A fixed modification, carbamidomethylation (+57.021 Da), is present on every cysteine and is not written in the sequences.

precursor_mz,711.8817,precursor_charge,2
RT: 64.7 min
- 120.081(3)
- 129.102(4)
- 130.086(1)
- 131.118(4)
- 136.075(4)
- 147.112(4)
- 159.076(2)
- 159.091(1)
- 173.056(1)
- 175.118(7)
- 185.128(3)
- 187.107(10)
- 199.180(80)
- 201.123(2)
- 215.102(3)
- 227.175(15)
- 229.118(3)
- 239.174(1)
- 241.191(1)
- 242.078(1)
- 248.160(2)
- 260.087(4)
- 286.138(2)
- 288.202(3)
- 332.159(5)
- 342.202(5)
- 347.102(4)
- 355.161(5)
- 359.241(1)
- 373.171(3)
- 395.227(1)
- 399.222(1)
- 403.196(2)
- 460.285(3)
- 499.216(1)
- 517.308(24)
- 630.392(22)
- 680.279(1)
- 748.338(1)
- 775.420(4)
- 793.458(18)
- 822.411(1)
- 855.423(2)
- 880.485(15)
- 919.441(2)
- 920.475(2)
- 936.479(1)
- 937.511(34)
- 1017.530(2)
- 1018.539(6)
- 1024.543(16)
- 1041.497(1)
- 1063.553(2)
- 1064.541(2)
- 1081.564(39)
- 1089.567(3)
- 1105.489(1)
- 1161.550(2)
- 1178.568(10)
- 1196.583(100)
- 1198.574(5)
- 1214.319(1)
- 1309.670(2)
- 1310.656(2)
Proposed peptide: LIDGSGSYLGTALR (99%)
Precursor error: -1.8 ppm
Intensity explained: 83%
Bond coverage: 13 of 13
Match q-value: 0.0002
Source protein: Glycerol-3-phosphate dehydrogenase (Gpo3, Q8MR87)
Taxon: Drosophila melanogaster
Marked peaks:
1196.583,y12
199.180,a2
1081.564,y11
937.511,y9
517.308,y5
630.392,y6
793.458,y7
1024.543,y10
227.175,b2
880.485,y8
1178.568,y12-H2O
175.118,y1
342.202,b3
260.087,int(DGS)
136.075,Imm-Y
373.171,int(IDGS)
229.118,int(ID)
185.128,int(AL)
288.202,y2
460.285,y4
920.475,y9-NH3
1064.541,b11
1063.553,y11-H2O
159.076,int(GT)
201.123,int(ID-CO)
1309.670,y13
286.138,int(IDG)
173.056,int(DG)
242.078,int(DGS-H2O)
359.241,y3
399.222,b4

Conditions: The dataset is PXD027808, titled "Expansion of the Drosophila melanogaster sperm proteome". The material is from Drosophila melanogaster. Experimental condition: strain: w1118; material: sperm from seminal vesicles; time: 7 days old; medium: cornmeal medium. Protease used: trypsin. Run on Q Exactive.